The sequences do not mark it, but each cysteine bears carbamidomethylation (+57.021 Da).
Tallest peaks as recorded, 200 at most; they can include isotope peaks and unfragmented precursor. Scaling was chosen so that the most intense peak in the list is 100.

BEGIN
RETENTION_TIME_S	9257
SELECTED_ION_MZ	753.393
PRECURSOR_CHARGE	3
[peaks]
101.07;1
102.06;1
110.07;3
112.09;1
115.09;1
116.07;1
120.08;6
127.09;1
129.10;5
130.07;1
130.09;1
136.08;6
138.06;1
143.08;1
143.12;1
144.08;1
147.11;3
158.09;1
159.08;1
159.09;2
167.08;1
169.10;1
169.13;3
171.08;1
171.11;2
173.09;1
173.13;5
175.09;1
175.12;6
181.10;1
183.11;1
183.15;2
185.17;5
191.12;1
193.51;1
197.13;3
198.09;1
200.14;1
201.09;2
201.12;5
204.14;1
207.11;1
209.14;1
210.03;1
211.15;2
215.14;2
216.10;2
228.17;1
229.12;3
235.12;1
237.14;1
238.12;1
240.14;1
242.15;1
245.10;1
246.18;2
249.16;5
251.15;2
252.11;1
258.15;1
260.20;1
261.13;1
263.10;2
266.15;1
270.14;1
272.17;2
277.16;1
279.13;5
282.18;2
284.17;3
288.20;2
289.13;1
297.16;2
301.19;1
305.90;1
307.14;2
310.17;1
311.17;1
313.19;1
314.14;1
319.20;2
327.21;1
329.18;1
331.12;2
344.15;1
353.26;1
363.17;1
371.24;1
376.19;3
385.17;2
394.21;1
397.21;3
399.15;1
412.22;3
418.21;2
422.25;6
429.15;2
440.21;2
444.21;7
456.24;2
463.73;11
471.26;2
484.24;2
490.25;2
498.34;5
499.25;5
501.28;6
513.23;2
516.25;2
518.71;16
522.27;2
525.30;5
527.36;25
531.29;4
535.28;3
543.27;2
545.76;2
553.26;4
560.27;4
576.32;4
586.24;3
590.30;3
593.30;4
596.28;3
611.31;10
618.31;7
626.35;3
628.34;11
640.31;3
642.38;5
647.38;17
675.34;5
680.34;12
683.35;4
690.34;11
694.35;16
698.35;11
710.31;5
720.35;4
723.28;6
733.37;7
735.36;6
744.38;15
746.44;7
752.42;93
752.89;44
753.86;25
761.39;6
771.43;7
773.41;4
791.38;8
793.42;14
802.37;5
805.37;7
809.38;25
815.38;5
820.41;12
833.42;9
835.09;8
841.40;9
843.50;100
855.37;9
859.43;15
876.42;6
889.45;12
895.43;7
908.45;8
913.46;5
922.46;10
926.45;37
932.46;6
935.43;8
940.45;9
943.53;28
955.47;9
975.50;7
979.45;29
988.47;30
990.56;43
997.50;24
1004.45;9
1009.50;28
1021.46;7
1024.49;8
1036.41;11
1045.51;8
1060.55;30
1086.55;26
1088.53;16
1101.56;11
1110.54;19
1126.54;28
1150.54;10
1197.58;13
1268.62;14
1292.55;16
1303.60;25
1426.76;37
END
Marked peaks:
147.11,y1 +K
319.20,y3 +TA
647.38,y6 +SQL
746.44,y7 +V
843.50,y8 +P
422.25,y8++
990.56,y9 +F
251.15,b2 +LH
611.31,b6
698.35,b7 +S
926.45,b9 +LD
463.73,b9++
997.50,b10 +A
499.25,b10++
1126.54,b11 +E
1197.58,b12 +A
1268.62,b13 +A
129.10,y1-H2O
130.09,y1-NH3
200.14,y2-H2O
201.12,y2-NH3
301.19,y3-H2O
522.27,b5-H2O
593.30,b6-H2O
297.16,b6-H2O++
680.34,b7-H2O
793.42,b8-H2O
397.21,b8-H2O++
908.45,b9-H2O
490.25,b10-H2O++
311.17,internal-SQL-H2O
329.18,internal-SQL
412.22,internal-PVSQ
525.30,internal-PVSQL
101.07,imm Q
102.06,imm E
110.07,imm H
120.08,imm F
Possible sequences:
* LHSTTASLDAEAAFPVSQLTAK [near certain, 99%]
Share of listed intensity explained: 28% | From protein: RNA methyltransferase, TrmH family domain-containing protein (BN1205_071160, B9QLY4) | Position in protein: 116-137 | Taxon: Toxoplasma gondii | Observed mass: 2257.157 Da | Stretches of unproven order: L1-H2, S3-A6, L8-D9, S17-L19, T20-A21

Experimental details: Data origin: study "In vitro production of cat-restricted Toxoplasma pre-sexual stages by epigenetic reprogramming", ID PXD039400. Species in the dataset: Homo sapiens and Toxoplasma gondii RH. The digestion used trypsin. Data were collected on Q Exactive HF.